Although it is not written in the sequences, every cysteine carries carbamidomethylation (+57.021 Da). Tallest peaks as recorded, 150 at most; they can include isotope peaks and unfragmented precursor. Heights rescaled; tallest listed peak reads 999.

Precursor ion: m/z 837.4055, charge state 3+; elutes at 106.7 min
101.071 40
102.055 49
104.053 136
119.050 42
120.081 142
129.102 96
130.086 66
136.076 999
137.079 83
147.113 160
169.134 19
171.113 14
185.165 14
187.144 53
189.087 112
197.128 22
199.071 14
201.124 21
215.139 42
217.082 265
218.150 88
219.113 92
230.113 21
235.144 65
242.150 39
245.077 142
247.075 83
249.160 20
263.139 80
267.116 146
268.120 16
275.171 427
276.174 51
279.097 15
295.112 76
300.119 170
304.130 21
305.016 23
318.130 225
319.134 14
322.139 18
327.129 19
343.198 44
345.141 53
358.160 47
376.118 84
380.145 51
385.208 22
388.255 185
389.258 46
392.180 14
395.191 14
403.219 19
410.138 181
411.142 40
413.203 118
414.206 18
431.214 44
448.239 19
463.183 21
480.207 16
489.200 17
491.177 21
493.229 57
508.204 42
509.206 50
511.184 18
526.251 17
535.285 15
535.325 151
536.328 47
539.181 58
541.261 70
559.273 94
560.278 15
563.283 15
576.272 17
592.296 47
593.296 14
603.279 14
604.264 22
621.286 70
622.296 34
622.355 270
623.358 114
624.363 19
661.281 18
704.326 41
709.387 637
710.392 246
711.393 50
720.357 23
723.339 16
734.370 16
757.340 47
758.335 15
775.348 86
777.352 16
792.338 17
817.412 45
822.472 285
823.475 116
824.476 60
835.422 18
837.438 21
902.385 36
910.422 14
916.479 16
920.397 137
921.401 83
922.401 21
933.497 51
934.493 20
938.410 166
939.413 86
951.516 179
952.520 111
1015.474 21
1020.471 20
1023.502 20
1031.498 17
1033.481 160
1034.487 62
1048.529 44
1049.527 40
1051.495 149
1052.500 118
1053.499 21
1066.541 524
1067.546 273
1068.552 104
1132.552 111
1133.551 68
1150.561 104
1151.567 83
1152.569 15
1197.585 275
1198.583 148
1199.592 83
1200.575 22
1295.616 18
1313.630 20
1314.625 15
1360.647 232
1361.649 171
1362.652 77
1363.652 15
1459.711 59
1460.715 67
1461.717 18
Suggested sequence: SETIQTDYIVYMDELSSFIGAK (confidence 0.99)
PTMs: none
Chemical formula: C112H172N24O39S
Mass error: +0.5 ppm
Intensity explained: 92%
Bond coverage: 19 of 21
Taxon: Homo sapiens
Order not shown by the fragments: S1-E2, T6-D7
Ion assignments:
136.076,immonium Y
709.387,y7
1066.541,y10
275.171,y3
822.472,y8
1197.585,y11
1067.546,y10 M+1
622.355,y6
217.082,b2
710.392,y7 M+1
1360.647,y12
318.130,b3
388.255,y4
410.138,internal-YMD
951.516,y9
1361.649,y12 M+1
300.119,b3-18
938.410,b8
147.113,y1
1033.481,b9-18
535.325,y5
1051.495,b9
1198.583,y11 M+1
267.116,internal-YM-28
120.081,immonium F
245.077,internal-DE
920.397,b8-18
104.053,immonium M
1052.500,b9 M+1
413.203,b4-18
823.475,y8 M+1
623.358,y6 M+1
189.087,a2
1132.552,b10-18
952.520,y9 M+1
1150.561,b10
1068.552,y10 M+2
129.102,y1-18
559.273,b5
218.150,y2
775.348,b7
939.413,b8 M+1
376.118,internal-MDE
137.079,immonium Y M+1
921.401,b8-18 M+1
247.075,internal-MD
1151.567,b10 M+1
1199.592,y11 M+2
263.139,internal-VY
1362.652,y12 M+2
295.112,internal-YM
541.261,b5-18
1133.551,b10-18 M+1
1460.715,y13 M+1
130.086,y1-17
235.144,internal-VY-28
1034.487,b9-18 M+1
824.476,y8 M+2
1459.711,y13
539.181,internal-YMDE
493.229,internal-TDYI
187.144,internal-TI-28
345.141,internal-QTD
933.497,y9-18
380.145,internal-TDY
276.174,y3 M+1
509.206,internal-VYMD
711.393,y7 M+2
102.055,immonium E
536.328,y5 M+1
358.160,internal-DEL
757.340,b7-18
389.258,y4 M+1
431.214,b4
1048.529,y10-18
343.198,internal-TIQ
215.139,internal-TI
508.204,internal-QTDY
411.142,internal-YMD M+1
1049.527,y10-18 M+1
101.071,immonium Q
242.150,internal-IQ
197.128,internal-TI-18
304.130,internal-SSF-18
1053.499,b9 M+2
230.113,internal-QT
922.401,b8-18 M+2
201.124,y2-17
934.493,y9-18 M+1
1313.630,b11
1023.502,a9
327.129,internal-QTD-18
624.363,y6 M+2
403.219,a4
322.139,internal-SSF
1295.616,b11-18
414.206,b4-18 M+1
1461.717,y13 M+2
489.200,internal-MDEL
1031.498,y18-18(2+)
268.120,internal-YM-28 M+1
1152.569,b10 M+2
560.278,b5 M+1
1314.625,b11 M+1
279.097,internal-DY
1363.652,y12 M+3
171.113,internal-IG
392.180,internal-DYI
199.071,b2-18
319.134,b3 M+1
910.422,a8

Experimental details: Sample organism: Homo sapiens. Sample conditions: material: kidney tissue; method: LC-MS/MS, Q Exactive HF. The protease used was trypsin. Fragmentation used: HCD.